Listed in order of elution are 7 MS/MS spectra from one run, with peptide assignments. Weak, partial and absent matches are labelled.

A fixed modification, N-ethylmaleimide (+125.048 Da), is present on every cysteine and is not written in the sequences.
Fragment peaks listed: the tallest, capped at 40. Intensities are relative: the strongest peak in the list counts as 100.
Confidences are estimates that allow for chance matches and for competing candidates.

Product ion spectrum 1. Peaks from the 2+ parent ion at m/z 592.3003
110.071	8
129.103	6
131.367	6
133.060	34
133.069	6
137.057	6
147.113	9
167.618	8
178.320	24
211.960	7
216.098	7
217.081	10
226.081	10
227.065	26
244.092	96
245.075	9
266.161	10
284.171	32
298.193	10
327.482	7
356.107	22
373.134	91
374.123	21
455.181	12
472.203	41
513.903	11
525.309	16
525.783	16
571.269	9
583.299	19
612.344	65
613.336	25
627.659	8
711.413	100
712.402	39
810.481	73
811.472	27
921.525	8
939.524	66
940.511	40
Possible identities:
1. DQEVVSLQ(deam)HK (45%)
2. DQEVVSLQHK with an M+1 precursor (35%)
Deamidation and a 13C precursor both add about 1 Da.
Annotated peaks (top candidate): 147.11 = y1, 284.17 = y2, 613.34 = y5, 712.40 = y6, 811.47 = y7, 940.51 = y8, 244.09 = b2, 373.13 = b3, 472.20 = b4, 571.27 = b5, 129.10 = y1-H2O, 266.16 = y2-H2O, 525.78 = y9-H2O++, 226.08 = b2-H2O, 227.07 = b2-NH3, 356.11 = b3-NH3, 455.18 = b4-NH3, 216.10 = a2, 583.30 = prec-H2O++, 110.07 = imm(H)

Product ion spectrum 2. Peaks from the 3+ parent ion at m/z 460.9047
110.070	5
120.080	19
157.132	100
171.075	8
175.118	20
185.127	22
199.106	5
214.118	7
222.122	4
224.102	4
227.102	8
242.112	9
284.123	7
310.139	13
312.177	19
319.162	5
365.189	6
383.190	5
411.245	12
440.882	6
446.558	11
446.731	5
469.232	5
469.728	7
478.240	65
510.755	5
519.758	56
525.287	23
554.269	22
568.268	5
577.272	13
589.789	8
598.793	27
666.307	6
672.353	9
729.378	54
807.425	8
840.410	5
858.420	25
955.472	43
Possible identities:
1. AIAST(-h2o)PEGFNVHR (85%)
Annotated peaks: 175.12 = y1, 312.18 = y2, 411.25 = y3, 525.29 = y4, 672.35 = y5, 729.38 = y6, 365.19 = y6++, 858.42 = y7, 955.47 = y8, 478.24 = y8++, 519.76 = y9++, 598.79 = y11++, 185.13 = b2, 840.41 = y7-H2O, 469.23 = y8-H2O++, 469.73 = y8-NH3++, 510.76 = y9-H2O++, 554.27 = y10-H2O++, 589.79 = y11-H2O++, 157.13 = a2, 171.08 = int(ST(-h2o)), 199.11 = int(PE-CO), 214.12 = int(NV), 224.10 = int(AST(-h2o)-H2O), 227.10 = int(PE), 242.11 = int(AST(-h2o)), 284.12 = int(PEG), 310.14 = int(T(-h2o)PE), 110.07 = imm(H), 120.08 = imm(F)

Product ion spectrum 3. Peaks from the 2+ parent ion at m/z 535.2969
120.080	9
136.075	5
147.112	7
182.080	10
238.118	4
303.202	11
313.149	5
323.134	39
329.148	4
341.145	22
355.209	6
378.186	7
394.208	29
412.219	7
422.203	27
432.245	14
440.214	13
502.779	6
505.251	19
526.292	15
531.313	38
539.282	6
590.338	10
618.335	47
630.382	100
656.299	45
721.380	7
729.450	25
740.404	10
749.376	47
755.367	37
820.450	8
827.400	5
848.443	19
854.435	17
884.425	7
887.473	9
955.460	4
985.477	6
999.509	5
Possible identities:
1. (pyro)-EGATVVVEGVK (75%)
Annotated peaks: 147.11 = y1, 303.20 = y3, 432.25 = y4, 531.31 = y5, 630.38 = y6, 729.45 = y7, 341.15 = b4, 440.21 = b5, 539.28 = b6, 323.13 = b4-H2O, 422.20 = b5-H2O, 749.38 = b8-H2O, 313.15 = a4, 412.22 = a5, 526.29 = prec-H2O++

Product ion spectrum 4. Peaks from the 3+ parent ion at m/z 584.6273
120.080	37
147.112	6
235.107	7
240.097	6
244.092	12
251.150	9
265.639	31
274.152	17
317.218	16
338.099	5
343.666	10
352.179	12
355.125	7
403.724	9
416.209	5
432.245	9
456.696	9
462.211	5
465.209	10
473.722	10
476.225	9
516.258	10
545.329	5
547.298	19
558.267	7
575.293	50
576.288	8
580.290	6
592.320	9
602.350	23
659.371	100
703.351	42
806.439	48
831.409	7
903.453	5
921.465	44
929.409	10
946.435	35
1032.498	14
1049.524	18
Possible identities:
1. LHD(-h2o)QVQQDFGGLDGLK (85%)
Annotated peaks: 147.11 = y1, 317.22 = y3, 432.25 = y4, 545.33 = y5, 602.35 = y6, 659.37 = y7, 806.44 = y8, 403.72 = y8++, 921.47 = y9, 1049.52 = y10, 251.15 = b2, 476.23 = b4, 575.29 = b5, 703.35 = b6, 352.18 = b6++, 831.41 = b7, 416.21 = b7++, 946.44 = b8, 473.72 = b8++, 903.45 = y9-H2O, 1032.50 = y10-NH3, 516.26 = y10-H2O++, 580.29 = y11-H2O++, 558.27 = b5-NH3, 343.67 = b6-NH3++, 929.41 = b8-NH3, 465.21 = b8-NH3++, 547.30 = a5, 244.09 = int(QD), 462.21 = int(HD(-h2o)QV), 120.08 = imm(F)

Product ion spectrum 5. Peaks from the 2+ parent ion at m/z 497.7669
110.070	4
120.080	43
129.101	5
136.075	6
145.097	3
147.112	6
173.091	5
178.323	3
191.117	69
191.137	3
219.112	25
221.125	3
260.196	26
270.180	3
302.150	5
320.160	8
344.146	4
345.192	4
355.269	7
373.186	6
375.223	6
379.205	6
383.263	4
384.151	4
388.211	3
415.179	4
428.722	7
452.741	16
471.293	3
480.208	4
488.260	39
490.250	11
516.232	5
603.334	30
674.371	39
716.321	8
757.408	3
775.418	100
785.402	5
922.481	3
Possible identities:
1. AFTALDDLK with an M+1 precursor (99%)
Annotated peaks: 147.11 = y1, 260.20 = y2, 375.22 = y3, 490.25 = y4, 603.33 = y5, 674.37 = y6, 775.42 = y7, 388.21 = y7++, 922.48 = y8, 219.11 = b2, 320.16 = b3, 129.10 = y1-H2O, 757.41 = y7-H2O, 379.21 = y7-H2O++, 452.74 = y8-H2O++, 302.15 = b3-H2O, 373.19 = b4-H2O, 716.32 = b7-H2O, 191.12 = a2, 488.26 = prec-H2O++, 145.10 = int(TA-CO), 173.09 = int(TA), 344.15 = int(LDD), 415.18 = int(ALDD), 120.08 = imm(F)

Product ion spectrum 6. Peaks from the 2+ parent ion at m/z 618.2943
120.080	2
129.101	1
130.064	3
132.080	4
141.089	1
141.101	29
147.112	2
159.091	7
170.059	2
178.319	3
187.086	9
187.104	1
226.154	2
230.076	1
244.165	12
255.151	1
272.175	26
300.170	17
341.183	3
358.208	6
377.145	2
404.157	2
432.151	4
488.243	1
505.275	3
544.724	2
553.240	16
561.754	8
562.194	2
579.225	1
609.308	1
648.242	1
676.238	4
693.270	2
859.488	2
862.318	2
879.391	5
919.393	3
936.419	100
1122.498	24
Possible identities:
1. LWGD(-h2o)NYFNPK (85%)
Annotated peaks: 147.11 = y1, 244.17 = y2, 358.21 = y3, 505.28 = y4, 879.39 = y7, 936.42 = y8, 1122.50 = y9, 561.75 = y9++, 300.17 = b2, 129.10 = y1-H2O, 226.15 = y2-H2O, 341.18 = y3-NH3, 919.39 = y8-NH3, 553.24 = y9-NH3++, 272.18 = a2, 432.15 = int(GD(-h2o)NY), 120.08 = imm(F), 159.09 = imm(W)

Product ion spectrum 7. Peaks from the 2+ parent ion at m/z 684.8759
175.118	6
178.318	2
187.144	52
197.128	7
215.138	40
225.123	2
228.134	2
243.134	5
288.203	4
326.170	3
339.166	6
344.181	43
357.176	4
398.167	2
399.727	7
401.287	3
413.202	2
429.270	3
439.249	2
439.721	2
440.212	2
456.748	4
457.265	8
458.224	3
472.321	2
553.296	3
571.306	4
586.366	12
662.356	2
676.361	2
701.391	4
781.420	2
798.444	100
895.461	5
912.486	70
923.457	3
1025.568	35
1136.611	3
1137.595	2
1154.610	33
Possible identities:
1. TLEINPN(deam)NAIIR (95%)
Annotated peaks: 175.12 = y1, 288.20 = y2, 401.29 = y3, 472.32 = y4, 586.37 = y5, 701.39 = y6, 798.44 = y7, 399.73 = y7++, 912.49 = y8, 456.75 = y8++, 1025.57 = y9, 1154.61 = y10, 215.14 = b2, 344.18 = b3, 457.27 = b4, 571.31 = b5, 781.42 = y7-NH3, 895.46 = y8-NH3, 1136.61 = y10-H2O, 1137.60 = y10-NH3, 197.13 = b2-H2O, 326.17 = b3-H2O, 439.25 = b4-H2O, 553.30 = b5-H2O, 187.14 = a2, 429.27 = a4, 676.36 = prec-NH3++, 225.12 = int(LE-H2O), 228.13 = int(IN), 243.13 = int(LE), 339.17 = int(EIN-H2O), 357.18 = int(EIN), 398.17 = int(PN(deam)NA), 440.21 = int(INPN(deam))

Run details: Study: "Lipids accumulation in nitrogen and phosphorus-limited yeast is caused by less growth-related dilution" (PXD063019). The study covers Yarrowia lipolytica and Rhodotorula toruloides. The sample: strain: IFO0880; material: cells; method: label-free data-dependent acquisition, Orbitrap Fusion Lumos. Enzyme used for proteolysis: trypsin. Fragmentation mode: HCD.